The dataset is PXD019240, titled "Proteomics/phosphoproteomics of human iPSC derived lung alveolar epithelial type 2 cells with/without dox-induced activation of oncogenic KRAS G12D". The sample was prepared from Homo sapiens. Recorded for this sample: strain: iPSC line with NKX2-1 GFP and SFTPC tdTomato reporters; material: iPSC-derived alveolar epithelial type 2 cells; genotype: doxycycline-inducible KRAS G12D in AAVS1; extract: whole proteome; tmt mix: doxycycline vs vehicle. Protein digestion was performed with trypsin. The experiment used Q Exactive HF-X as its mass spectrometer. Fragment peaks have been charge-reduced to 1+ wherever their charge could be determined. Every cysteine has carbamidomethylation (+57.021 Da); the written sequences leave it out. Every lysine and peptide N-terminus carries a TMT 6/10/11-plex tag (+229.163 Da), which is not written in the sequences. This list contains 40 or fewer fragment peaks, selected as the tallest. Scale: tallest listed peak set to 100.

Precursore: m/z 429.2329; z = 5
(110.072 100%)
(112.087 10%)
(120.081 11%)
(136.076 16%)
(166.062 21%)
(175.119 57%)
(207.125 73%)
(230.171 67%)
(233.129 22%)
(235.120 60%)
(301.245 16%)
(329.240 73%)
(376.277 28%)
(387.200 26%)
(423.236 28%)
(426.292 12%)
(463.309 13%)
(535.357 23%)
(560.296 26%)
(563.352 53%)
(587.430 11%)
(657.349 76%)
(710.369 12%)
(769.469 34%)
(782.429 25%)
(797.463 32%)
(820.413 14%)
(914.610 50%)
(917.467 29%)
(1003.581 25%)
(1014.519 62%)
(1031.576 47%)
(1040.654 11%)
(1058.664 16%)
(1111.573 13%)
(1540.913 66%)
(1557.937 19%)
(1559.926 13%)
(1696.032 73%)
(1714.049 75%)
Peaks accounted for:
110.072 Imm-H
112.087 Imm-R-NH3
120.081 Imm-F
136.076 Imm-Y
175.119 y(1)
207.125 internal PH-CO
230.171 whole tag
235.120 internal PH
301.245 a(1)
329.240 b(1)
423.236 y(3)
426.292 b(2)
535.357 a(3)
560.296 y(4)
563.352 b(3)
657.349 y(5)
769.469 a(5)
797.463 b(5)
820.413 y(6)
917.467 y(7)
1003.581 a(7)
1014.519 y(8)
1031.576 b(7)
1111.573 y(9)
Proposed peptide: VPHPHPHPPPYPHFTR - confident, 99%
PTMs: only the fixed ones
Calculated monoisotopic mass: 2141.1274 Da
Error: +0.3 ppm
Explained intensity: 67%
Bonds covered: 12 of 15
Protein match: Scaffold attachment factor B2 (SAFB2, Q14151)
Organism: Homo sapiens
Order taken from the database: P4-H5, P6-H7, F14-T15